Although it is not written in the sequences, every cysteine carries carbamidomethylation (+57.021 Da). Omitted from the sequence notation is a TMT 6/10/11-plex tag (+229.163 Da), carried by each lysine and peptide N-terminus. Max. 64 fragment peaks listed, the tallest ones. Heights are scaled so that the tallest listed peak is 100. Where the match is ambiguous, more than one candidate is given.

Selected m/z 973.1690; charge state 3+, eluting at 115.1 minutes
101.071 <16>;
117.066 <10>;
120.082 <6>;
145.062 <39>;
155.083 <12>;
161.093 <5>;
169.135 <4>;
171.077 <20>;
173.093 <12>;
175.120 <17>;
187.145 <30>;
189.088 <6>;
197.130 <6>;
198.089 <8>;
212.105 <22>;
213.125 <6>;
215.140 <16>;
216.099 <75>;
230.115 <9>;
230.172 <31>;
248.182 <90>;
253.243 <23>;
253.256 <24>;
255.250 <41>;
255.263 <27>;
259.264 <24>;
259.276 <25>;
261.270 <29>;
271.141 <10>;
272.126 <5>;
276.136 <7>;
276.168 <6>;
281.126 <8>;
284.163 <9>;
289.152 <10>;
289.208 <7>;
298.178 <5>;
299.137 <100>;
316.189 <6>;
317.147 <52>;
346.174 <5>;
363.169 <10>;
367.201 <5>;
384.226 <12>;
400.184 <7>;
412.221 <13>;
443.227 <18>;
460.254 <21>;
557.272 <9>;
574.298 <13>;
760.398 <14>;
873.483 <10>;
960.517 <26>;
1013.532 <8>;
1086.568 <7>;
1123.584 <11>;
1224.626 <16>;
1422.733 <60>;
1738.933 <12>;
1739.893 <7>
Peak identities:
y1 +R: 175.120
y2 +T: 276.168
y4 +PS: 460.254
y5 +N: 574.298
y7 +SV: 760.398
y8 +L: 873.483
y9 +S: 960.517
y10 +Y: 1123.584
y11 +T: 1224.626
y13 +PT: 1422.733
y3-NH3: 346.174
y4-NH3: 443.227
y5-NH3: 557.272
a1: 289.208
GAT-H2O internal: 212.105
GAT internal: 230.115
NPS-H2O internal: 281.126
TIT-H2O internal: 298.178
NPS internal: 299.137
TIT internal: 316.189
TSQ internal: 317.147
SQF internal: 363.169
NPST internal: 400.184
Imm-Q: 101.071
Imm-F: 120.082
tag ion: 230.172
Interpretation: SGATITSQFQSASPTTYSLSVNPSTR
Probability correct: 0.90
Next best: -
Mods: only the fixed ones; Intensity explained: 44%; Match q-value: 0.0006

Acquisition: Sample organism: Mytilus galloprovincialis. Sample conditions: material: oocytes; multiplexed conditions: seawater control, DMSO 1.5 M, ethylene glycol 1.5 M, each cryoprotectant with flash freezing or monitored slow freezing; fraction: 8. Cleavage enzyme: trypsin. Instrument = LTQ Orbitrap Elite.